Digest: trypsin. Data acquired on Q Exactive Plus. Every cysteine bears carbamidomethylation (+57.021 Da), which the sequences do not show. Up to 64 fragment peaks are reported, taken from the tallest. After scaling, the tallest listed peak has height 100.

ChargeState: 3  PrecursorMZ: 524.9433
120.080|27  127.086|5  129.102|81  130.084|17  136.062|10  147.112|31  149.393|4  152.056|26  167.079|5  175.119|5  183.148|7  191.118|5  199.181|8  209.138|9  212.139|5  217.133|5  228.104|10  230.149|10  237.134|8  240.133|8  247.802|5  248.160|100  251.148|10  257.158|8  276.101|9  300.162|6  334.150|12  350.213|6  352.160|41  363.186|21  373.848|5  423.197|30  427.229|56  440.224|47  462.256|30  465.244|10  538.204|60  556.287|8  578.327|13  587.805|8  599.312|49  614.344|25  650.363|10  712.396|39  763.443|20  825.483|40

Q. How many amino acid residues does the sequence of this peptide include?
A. The peptide is 13 residues long.

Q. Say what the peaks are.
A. 147.112 -> y1 +K; 248.160 -> y2 +T; 363.186 -> y3 +D; 462.256 -> y4 +V; 599.312 -> y5 +H; 300.162 -> y5²⁺; 712.396 -> y6 +I; 825.483 -> y7 +L; 257.158 -> b2 +KQ; 538.204 -> b4 +S(ph)N; 556.287 -> b9²⁺; 129.102 -> y1-H2O; 230.149 -> y2-H2O; 240.133 -> b2-NH3; 120.080 -> b2-H2O²⁺; 440.224 -> b4-H3PO4; 650.363 -> b6-H3PO4; 763.443 -> b7-H3PO4; 614.344 -> b11-H3PO4²⁺; 209.138 -> HV-CO internal; 237.134 -> HV internal; 251.148 -> IH internal; 352.160 -> HVD internal; 465.244 -> IHVD internal

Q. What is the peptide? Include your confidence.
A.
1) KQS(ph)NPLLIHVDTK | very strong, 99%